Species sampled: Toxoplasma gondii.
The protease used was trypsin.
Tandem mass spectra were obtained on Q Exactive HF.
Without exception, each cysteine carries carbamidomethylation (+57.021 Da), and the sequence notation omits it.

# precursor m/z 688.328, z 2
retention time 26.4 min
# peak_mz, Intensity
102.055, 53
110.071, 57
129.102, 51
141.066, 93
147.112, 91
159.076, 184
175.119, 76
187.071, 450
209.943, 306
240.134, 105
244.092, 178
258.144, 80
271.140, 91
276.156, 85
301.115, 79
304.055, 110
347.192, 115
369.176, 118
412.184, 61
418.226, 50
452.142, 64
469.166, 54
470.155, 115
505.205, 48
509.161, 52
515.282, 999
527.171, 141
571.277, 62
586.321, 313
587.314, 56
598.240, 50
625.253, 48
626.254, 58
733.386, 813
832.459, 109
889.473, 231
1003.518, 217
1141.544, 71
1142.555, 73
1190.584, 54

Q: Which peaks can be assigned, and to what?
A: 515.282 y5; 733.386 y7; 187.071 b2; 586.321 y6; 889.473 y9; 1003.518 y10; 159.076 a2; 244.092 b3; 527.171 b6-NH3; 369.176 internal-PAAE; 470.155 b5-NH3; 347.192 y3; 832.459 y8; 240.134 internal-APA; 271.140 internal-NGV; 147.112 y1; 276.156 y2; 258.144 y2-H2O; 301.115 internal-GEN; 469.166 b5-H2O; 102.055 imm(E); 129.102 y1-H2O; 418.226 y4; 625.253 b7-H2O

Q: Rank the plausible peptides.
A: {"GEGENGVFAPAAEK": 0.99}